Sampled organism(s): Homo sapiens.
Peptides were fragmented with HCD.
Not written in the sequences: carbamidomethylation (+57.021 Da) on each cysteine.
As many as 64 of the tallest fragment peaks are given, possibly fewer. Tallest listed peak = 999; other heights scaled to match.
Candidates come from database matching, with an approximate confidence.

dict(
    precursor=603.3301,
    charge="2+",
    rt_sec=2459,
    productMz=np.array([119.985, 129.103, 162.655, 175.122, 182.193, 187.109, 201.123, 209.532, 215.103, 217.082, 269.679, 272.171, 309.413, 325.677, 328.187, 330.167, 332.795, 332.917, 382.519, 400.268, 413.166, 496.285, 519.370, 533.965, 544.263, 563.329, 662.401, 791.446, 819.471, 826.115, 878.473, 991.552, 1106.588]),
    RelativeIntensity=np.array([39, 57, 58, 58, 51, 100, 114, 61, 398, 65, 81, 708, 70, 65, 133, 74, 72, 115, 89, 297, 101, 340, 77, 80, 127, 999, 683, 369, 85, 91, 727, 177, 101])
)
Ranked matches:
1. VDLSEVYKPR: 0.99
Modifications: none; Theoretical neutral mass: 1204.6452 Da; Precursor mass error: +0.4 ppm; Protein: Coiled-coil domain-containing protein 93 (CCDC93, Q567U6); Residues: 170-179; Organism: Homo sapiens; Observed mass: 1204.646 Da
Fragment annotation: 175.122: y1; 187.109: a2; 201.123: LS internal; 215.103: b2; 217.082: SE internal; 272.171: y2; 328.187: b3; 330.167: LSE internal; 400.268: y3; 496.285: y8^2; 544.263: b5; 563.329: y4; 662.401: y5; 791.446: y6; 878.473: y7; 991.552: y8; 1106.588: y9